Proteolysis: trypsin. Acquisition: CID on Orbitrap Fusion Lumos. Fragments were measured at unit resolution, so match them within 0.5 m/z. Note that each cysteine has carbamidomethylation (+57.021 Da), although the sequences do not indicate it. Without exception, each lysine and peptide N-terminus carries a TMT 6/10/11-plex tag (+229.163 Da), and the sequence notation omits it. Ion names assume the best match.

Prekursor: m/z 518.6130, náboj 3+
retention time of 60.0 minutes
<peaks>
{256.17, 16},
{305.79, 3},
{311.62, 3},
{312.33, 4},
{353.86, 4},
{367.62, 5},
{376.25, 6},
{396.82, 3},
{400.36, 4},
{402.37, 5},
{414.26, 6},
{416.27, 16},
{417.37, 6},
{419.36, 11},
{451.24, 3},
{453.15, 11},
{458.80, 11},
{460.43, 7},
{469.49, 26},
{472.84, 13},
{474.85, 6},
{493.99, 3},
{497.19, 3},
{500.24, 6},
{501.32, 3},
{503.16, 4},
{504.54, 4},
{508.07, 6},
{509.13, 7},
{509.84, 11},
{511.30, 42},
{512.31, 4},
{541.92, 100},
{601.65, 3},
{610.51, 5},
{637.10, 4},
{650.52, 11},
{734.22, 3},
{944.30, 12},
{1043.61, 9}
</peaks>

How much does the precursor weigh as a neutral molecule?
1552.817 Da, which is the difference m/z − 1.00728 multiplied by 3.

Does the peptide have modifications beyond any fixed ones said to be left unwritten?
Yep: phosphorylation on T2.

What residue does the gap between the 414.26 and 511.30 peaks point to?
A residue mass of 97.05, that of proline (P), matches the observed gap of 97.04.

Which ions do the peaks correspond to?
y4 at 414.26; y5 at 511.30; y5^2 at 256.17; y6^2 at 305.79; y10^2 at 508.07; b3 at 637.10; b4 at 734.22; b5^2 at 416.27; b6 at 944.30; b6^2 at 472.84; b7 at 1043.61

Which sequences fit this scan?
ET[Phospho]PPPLVPPAAR, confident, 99%

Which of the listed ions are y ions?
y4, y5, y6 and y10.